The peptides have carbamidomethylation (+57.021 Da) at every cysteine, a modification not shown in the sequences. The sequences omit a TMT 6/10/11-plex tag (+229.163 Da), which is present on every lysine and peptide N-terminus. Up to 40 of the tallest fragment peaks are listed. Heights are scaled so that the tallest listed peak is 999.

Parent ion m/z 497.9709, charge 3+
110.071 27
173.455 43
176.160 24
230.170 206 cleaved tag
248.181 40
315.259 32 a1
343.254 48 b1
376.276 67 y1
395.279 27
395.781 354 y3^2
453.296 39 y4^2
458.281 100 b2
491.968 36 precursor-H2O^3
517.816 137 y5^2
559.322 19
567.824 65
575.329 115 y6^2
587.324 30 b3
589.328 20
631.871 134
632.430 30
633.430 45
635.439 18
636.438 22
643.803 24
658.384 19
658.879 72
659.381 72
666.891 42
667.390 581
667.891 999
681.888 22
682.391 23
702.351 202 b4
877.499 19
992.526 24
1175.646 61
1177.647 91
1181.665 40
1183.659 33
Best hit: IDEDGKK
Estimated confidence: 95%
Chemical formula: C57[13C]12H117N12[15N]3O20 | Monoisotopic mass: 1490.8913 Da | Error: -0.3 ppm | Bond coverage: 5 of 6 | Precursor neutral mass: 1490.891 Da

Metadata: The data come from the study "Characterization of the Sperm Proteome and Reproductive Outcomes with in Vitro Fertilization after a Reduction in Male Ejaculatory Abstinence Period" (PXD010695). The sample under study is from Homo sapiens. Recorded for this sample: material: sperm from semen; clinical group: normal. Protein cleavage by trypsin. These are HCD spectra acquired on Orbitrap Fusion.